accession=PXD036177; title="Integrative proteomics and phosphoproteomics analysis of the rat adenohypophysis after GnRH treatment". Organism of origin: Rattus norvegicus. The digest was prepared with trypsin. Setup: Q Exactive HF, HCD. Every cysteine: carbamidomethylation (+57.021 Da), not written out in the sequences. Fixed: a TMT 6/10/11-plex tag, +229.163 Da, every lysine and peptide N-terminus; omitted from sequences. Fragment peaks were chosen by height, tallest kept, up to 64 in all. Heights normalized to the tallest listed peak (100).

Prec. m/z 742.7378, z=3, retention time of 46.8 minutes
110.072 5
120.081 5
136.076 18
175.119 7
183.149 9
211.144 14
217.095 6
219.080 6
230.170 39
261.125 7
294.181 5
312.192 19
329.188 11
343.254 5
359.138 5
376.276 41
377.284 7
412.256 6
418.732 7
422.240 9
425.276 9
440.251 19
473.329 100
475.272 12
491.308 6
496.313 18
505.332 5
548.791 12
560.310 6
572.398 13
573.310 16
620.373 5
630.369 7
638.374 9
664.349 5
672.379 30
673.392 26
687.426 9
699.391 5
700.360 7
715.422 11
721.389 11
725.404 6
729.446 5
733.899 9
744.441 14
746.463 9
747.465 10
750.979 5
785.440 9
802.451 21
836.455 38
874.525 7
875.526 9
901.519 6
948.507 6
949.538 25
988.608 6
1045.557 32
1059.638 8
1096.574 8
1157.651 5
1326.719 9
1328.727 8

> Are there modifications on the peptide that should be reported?
Yes. Modification(s): oxidation on M7.

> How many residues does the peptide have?
Residues: 16.

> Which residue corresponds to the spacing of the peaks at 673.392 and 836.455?
That is a gap of 163.063, so it matches tyrosine (Y) (residue mass 163.063).

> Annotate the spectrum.
376.276 [y1] | 473.329 [y2] | 572.398 [y3] | 687.426 [y4] | 802.451 [y5] | 901.519 [y6] | 560.310 [b3] | 673.392 [b4] | 836.455 [b5] | 949.538 [b6] | 1096.574 [b7] | 136.076 [immonium Y] | 230.170 [whole tag]

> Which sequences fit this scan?
VCALYIM[Oxidation]AGTVDDVPK
ID confidence: 0.99

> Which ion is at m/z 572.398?
What appears at m/z 572.398 is y3, namely the last 3 residues (VPK), charge 1+.

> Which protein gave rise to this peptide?
Malectin (Mlec, Q5FVQ4), residues 204 to 219.

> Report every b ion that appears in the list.
b3, b4, b5, b6 and b7.

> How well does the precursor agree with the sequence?
With a calculated m/z of 742.7353, the error comes to +3.3 ppm.